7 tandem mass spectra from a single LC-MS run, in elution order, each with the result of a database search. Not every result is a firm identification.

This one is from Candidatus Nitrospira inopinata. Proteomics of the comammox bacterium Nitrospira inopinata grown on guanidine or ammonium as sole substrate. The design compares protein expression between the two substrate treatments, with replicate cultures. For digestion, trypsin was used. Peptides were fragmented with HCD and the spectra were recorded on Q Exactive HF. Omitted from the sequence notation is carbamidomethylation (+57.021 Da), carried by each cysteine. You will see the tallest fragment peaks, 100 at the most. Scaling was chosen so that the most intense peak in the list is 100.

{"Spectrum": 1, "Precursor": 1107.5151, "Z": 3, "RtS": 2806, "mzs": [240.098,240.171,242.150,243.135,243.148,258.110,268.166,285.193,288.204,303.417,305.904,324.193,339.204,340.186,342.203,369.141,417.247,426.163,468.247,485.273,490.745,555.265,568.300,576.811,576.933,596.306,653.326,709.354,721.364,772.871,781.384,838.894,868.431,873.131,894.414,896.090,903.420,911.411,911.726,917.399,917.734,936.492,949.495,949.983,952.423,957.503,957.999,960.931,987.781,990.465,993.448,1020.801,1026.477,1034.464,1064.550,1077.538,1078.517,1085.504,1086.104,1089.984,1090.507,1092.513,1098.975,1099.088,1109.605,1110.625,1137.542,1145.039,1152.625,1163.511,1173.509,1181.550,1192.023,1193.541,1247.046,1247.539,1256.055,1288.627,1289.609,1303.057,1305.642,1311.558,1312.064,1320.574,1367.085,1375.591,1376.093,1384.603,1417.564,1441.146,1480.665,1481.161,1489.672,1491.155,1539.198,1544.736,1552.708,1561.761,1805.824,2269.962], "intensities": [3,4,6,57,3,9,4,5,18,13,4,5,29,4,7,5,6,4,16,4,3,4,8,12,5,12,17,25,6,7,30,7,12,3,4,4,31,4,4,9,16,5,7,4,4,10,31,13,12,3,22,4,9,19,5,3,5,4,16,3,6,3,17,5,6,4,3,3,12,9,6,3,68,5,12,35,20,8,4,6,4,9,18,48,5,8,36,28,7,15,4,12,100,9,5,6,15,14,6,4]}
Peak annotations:
288.204 y2 +LR
417.247 y3 +E
709.354 y5 +YE
490.745 y7++ +RD
555.265 y8++ +E
1305.642 y10 +PV
653.326 y10++
1561.761 y12 +QQ
781.384 y12++
838.894 y13++ +D
1805.824 y14 +E
903.420 y14++
960.931 y15++ +D
1034.464 y16++ +F
1163.511 y18++ +EE
1192.023 y19++ +G
1256.055 y20++ +Q
1320.574 y21++ +E
1384.603 y22++ +Q
1441.146 y23++ +I
1489.672 y24++ +P
993.448 y24+++
1539.198 y25++ +V
1026.477 y25+++
243.135 b2 +EI
342.203 b3 +V
1288.627 y10-NH3
1544.736 y12-NH3
772.871 y12-NH3++
894.414 y14-H2O++
952.423 y15-NH3++
1089.984 y17-H2O++
1247.046 y20-H2O++
1247.539 y20-NH3++
1311.558 y21-H2O++
1312.064 y21-NH3++
1375.591 y22-H2O++
1376.093 y22-NH3++
1480.665 y24-H2O++
1481.161 y24-NH3++
324.193 b3-H2O
240.098 internal QE-H2O
242.150 internal IQ
258.110 internal QE
339.204 internal PIQ
468.247 internal PIQE
596.306 internal PIQEQ
Proposed peptide: EIVPIQEQGEEFDEDQQPVERDYEELR via the M+1 peak
How sure: 99%
Mods: none
Calculated monoisotopic mass: 3318.5164 Da
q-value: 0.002
Protein's organism: Candidatus Nitrospira
Order not fixed by the main ion series: E1-I2, P18-V19, R21-D22, Y23-E24, L26-R27

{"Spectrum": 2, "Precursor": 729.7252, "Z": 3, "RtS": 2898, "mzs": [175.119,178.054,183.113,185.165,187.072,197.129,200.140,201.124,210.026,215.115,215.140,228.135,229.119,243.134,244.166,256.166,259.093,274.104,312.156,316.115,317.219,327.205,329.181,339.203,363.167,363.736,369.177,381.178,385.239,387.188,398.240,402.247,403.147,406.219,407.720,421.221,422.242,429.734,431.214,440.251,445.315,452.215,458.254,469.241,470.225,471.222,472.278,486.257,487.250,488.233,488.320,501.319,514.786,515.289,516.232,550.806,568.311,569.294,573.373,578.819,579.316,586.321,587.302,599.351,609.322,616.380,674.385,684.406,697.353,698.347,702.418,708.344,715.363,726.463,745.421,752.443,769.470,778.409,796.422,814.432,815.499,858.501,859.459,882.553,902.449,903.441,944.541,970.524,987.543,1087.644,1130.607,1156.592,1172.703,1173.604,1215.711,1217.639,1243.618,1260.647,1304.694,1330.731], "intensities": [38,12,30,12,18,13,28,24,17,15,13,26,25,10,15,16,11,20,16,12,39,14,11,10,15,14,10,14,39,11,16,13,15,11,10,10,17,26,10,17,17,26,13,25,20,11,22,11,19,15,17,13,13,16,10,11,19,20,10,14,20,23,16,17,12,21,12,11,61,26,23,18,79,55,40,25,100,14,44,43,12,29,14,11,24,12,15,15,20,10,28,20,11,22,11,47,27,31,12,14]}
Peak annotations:
317.219 y3 +GIK
488.320 y4 +K(carb)
616.380 y5 +Q
745.421 y6 +E
858.501 y7 +L
987.543 y8 +E
1173.604 y10 +GE
1260.647 y11 +S
228.135 b2 +QV
329.181 b3 +T
487.250 b5 +SA
586.321 b6 +V
715.363 b7 +E
814.432 b8 +V
599.351 y5-NH3
970.524 y8-NH3
1156.592 y10-NH3
1243.618 y11-NH3
312.156 b3-NH3
469.241 b5-H2O
470.225 b5-NH3
568.311 b6-H2O
569.294 b6-NH3
697.353 b7-H2O
796.422 b8-H2O
200.140 a2
274.104 internal SGE
316.115 internal GEE
387.188 internal SAVE
403.147 internal SGEE
Proposed peptide: QVTSAVEVISGEELEQK(carb)GIK
How sure: 85%
Other candidates: QVTSAVEVISGEELEQKGIK(carb), 5%
Positional isomers that this scan does not fully resolve.
Mods: carbamylation on K17
Calculated monoisotopic mass: 2186.1430 Da
Mass error: +4.9 ppm
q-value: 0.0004
Protein's organism: Candidatus Nitrospira
Order not fixed by the main ion series: Q1-V2, S4-A5, G11-E12, G18-K20

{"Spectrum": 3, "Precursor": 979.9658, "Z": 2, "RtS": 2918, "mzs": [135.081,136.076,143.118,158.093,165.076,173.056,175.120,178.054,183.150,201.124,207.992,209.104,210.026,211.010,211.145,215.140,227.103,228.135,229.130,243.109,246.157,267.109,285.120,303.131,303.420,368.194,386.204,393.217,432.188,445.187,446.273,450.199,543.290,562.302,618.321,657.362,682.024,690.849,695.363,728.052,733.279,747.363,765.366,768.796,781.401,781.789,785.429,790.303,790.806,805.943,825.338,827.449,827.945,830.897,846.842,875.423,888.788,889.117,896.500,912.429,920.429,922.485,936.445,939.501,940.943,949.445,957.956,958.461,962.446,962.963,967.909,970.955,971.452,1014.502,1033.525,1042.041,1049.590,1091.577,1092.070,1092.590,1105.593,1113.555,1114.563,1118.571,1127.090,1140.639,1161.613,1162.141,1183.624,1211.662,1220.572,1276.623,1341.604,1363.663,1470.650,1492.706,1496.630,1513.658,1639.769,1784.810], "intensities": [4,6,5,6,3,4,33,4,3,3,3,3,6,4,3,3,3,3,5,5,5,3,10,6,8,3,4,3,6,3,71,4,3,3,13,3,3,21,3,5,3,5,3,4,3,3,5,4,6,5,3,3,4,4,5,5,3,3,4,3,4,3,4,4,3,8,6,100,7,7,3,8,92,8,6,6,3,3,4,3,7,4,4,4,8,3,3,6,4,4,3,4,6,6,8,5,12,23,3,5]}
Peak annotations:
175.120 y1 +R
246.157 y2 +A
446.273 y4 +SL
618.321 y6 +GD
747.363 y7 +E
875.423 y8 +Q
690.849 y12++
303.131 b3 +(carb)-GTT
450.199 b4 +F
1341.604 b11
1513.658 b13 +GD
1784.810 b16 +SLA
158.093 y1-NH3
229.130 y2-NH3
543.290 y5-H2O
1014.502 y9-NH3
1276.623 y11-NH3
1363.663 y12-NH3
1492.706 y13-NH3
1639.769 y14-NH3
285.120 b3-H2O
432.188 b4-H2O
1496.630 b13-NH3
970.955 precursor-H2O++
971.452 precursor-NH3++
173.056 internal GD
201.124 internal SL
136.076 imm Y
Proposed peptide: (carb)-GTTFESYVRQEGDSLAR
How sure: 85%
Mods: carbamylation on the N-terminus
Calculated monoisotopic mass: 1957.9130 Da
Mass error: +2.1 ppm
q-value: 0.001
Protein's organism: Candidatus Nitrospira
Order not fixed by the main ion series: G1-T3, S6-R9, G12-D13, S14-L15

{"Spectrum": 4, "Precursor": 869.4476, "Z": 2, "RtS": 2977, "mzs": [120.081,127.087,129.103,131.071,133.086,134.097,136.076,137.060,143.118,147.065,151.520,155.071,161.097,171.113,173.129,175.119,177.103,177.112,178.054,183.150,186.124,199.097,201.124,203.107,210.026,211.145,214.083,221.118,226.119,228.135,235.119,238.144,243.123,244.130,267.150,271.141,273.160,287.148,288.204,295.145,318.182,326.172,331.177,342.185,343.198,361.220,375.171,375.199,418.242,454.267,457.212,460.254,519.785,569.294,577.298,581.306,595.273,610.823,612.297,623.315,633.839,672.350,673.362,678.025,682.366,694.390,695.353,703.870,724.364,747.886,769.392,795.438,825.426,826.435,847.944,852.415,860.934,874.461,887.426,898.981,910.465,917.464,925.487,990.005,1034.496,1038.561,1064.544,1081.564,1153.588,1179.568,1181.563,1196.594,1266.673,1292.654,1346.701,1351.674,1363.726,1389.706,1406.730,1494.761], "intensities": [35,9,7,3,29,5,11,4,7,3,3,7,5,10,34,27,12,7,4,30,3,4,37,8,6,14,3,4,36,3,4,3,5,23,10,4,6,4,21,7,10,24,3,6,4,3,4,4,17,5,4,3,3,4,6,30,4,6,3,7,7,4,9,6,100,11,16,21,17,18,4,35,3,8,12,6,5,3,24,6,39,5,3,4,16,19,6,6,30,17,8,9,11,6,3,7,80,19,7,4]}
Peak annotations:
175.119 y1 +R
361.220 y3 +SV
418.242 y4 +G
581.306 y5 +Y
694.390 y6 +I
795.438 y7 +T
910.465 y8 +D
1038.561 y9 +K
519.785 y9++
1153.588 y10 +D
577.298 y10++
1266.673 y11 +L
633.839 y11++
1363.726 y12 +P
682.366 y12++
1494.761 y13 +M
747.886 y13++
244.130 b2 +(carb)-SL
375.171 b3 +M
1346.701 y12-NH3
673.362 y12-H2O++
226.119 b2-H2O
860.934 precursor-NH3++
183.150 internal PL-CO
211.145 internal PL
326.172 internal PLD
342.185 internal LMP
454.267 internal PLDK
457.212 internal MPLD
569.294 internal PLDKD
136.076 imm Y
Proposed peptide: (carb)-SLMPLDKDTIYGSVR
How sure: 85%
Mods: carbamylation on the N-terminus
Calculated monoisotopic mass: 1736.8767 Da
Mass error: +2.3 ppm
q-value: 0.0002
Protein's organism: Candidatus Nitrospira
Order not fixed by the main ion series: S1-L2, S13-V14

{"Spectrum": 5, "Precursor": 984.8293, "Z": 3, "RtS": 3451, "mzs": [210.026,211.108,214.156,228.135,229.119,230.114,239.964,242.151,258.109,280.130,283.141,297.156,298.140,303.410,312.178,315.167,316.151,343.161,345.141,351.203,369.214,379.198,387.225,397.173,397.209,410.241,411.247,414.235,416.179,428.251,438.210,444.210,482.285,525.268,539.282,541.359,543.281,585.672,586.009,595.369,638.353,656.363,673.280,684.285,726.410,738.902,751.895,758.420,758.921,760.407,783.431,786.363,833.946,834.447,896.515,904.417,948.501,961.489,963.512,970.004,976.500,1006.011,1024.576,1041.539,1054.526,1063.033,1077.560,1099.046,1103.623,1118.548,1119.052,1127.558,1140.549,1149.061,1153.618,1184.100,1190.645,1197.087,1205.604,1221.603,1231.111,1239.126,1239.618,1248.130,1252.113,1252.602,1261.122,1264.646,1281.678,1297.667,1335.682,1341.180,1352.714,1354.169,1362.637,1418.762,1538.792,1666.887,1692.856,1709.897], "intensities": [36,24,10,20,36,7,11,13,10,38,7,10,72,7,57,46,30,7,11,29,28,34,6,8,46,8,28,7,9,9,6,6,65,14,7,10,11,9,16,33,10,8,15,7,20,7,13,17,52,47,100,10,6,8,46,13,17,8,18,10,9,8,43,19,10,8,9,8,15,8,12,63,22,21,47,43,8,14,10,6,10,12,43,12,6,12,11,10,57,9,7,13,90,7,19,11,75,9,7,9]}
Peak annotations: no assignments
Proposed peptide: not identified

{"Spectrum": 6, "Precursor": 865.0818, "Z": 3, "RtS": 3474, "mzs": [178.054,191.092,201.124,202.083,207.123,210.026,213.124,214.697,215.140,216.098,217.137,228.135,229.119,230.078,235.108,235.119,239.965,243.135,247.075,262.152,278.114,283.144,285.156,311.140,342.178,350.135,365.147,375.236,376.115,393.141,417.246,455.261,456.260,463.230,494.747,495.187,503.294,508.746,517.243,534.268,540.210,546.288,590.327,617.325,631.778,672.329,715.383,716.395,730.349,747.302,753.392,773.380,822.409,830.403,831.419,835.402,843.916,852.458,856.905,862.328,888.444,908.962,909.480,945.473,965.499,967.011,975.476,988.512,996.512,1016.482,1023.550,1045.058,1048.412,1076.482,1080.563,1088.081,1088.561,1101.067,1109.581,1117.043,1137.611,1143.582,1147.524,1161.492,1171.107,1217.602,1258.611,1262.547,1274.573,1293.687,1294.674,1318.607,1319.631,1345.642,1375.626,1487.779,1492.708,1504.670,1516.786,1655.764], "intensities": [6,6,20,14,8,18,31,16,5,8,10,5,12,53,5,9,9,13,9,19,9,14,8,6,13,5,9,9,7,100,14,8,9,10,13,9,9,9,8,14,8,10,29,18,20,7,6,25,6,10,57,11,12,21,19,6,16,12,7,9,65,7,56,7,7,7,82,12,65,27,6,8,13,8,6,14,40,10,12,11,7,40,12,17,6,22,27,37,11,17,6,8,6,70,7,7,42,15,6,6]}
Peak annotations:
417.246 y3 +IER
546.288 y4 +E
617.325 y5 +A
716.395 y6 +V
831.419 y7 +D
888.444 y8 +G
975.476 y9 +S
1088.561 y10 +L
1217.602 y11 +E
672.329 b6
773.380 b7 +T
830.403 b8 +G
1016.482 b9 +W
508.746 b9++
1147.524 b10 +M
1262.547 b11 +D
631.778 b11++
1375.626 b12 +L
1504.670 b13 +E
Proposed peptide: ADVRETTGWMDLELSGDVAEIER via the M+1 peak
How sure: 99%
Mods: none
Calculated monoisotopic mass: 2591.2173 Da
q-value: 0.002
Protein's organism: Candidatus Nitrospira
Order not fixed by the main ion series: A1-T6, I21-R23

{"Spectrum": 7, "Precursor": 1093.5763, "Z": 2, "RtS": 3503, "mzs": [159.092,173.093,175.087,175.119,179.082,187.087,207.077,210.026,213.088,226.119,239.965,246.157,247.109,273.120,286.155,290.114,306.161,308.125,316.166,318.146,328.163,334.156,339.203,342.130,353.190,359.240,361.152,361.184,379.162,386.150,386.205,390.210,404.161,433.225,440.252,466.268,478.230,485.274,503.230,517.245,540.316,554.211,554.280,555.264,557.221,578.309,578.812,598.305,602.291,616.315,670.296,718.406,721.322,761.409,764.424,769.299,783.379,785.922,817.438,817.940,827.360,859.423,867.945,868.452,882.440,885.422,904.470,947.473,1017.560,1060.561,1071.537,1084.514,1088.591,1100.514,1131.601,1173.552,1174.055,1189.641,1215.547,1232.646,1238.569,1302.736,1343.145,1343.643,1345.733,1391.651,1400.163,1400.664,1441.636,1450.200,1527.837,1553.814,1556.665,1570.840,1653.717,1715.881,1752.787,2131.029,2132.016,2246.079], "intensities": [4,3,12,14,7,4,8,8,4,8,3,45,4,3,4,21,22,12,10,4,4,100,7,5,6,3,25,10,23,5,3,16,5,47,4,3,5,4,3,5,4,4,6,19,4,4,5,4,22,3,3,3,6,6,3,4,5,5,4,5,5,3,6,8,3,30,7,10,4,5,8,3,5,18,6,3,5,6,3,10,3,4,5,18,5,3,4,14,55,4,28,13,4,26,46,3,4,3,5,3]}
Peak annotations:
175.119 y1 +R
359.240 y3 +AL
761.409 y6 +CAK(carb)
947.473 y8 +AD
1060.561 y9 +I
1131.601 y10 +A
1232.646 y11 +T
1345.733 y12 +L
1570.840 y14 +PQ
785.922 y14++
485.274 b6
616.315 b7 +M
1553.814 y14-NH3
339.203 b4-H2O
598.305 b7-H2O
Proposed peptide: IVSGAGMPQLTAIADCAK(carb)ALR
How sure: 35%